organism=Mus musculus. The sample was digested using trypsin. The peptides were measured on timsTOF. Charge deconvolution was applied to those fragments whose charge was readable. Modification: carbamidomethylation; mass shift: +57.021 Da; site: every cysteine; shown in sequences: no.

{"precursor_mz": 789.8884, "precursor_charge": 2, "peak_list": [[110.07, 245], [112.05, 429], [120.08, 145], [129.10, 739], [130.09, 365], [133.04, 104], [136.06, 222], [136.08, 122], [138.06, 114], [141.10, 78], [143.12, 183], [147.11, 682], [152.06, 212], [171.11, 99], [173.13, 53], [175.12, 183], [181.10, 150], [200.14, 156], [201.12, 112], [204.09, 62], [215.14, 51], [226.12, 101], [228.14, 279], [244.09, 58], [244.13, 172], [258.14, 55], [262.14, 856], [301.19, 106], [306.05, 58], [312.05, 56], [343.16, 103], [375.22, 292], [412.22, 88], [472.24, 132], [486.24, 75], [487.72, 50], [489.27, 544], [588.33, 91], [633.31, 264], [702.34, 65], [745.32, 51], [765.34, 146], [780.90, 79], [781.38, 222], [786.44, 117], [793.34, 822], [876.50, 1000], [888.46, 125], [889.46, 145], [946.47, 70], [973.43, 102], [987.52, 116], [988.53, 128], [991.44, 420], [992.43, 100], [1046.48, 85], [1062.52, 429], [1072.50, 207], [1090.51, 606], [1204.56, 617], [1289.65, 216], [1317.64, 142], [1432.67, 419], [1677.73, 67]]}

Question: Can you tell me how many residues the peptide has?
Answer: Number of residues: 13.

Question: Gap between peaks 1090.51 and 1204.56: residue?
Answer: The residue mass of asparagine (N) is 114.04, which matches the gap of 114.05.

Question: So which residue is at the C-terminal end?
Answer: Residue: lysine (K).

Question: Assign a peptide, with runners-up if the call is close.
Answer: RNQSFCPTVNLDK (99%)

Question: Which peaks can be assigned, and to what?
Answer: 120.08 = immonium F | 129.10 = y_1-H2O | 130.09 = y_1-NH3 | 133.04 = immonium C(cam) | 147.11 = y_1 | 173.13 = int(TV-CO) | 200.14 = int(NL-CO) | 201.12 = int(TV) | 228.14 = int(NL) | 244.13 = y_2-H2O | 262.14 = y_2 | 343.16 = int(NLD) | 375.22 = y_3 | 412.22 = int(PTVN) | 472.24 = y_4-NH3 | 486.24 = b_4 | 487.72 = b_8-NH3++ | 489.27 = y_4 | 588.33 = y_5 | 633.31 = b_5 | 765.34 = a_6 | 781.38 = precursor-NH3++ | 786.44 = y_7 | 793.34 = b_6 | 946.47 = y_8 | 973.43 = b_8-H2O | 991.44 = b_8 | 1062.52 = a_9 | 1072.50 = b_9-H2O | 1090.51 = b_9 | 1204.56 = b_10 | 1289.65 = a_11 | 1317.64 = b_11 | 1432.67 = b_12

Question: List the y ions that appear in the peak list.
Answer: y1, y2, y3, y4, y5, y7 and y8.

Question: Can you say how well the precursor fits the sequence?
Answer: Calculation gives m/z 789.8883, hence an error of +0.1 ppm.

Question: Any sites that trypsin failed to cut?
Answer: 1 skipped, after R1.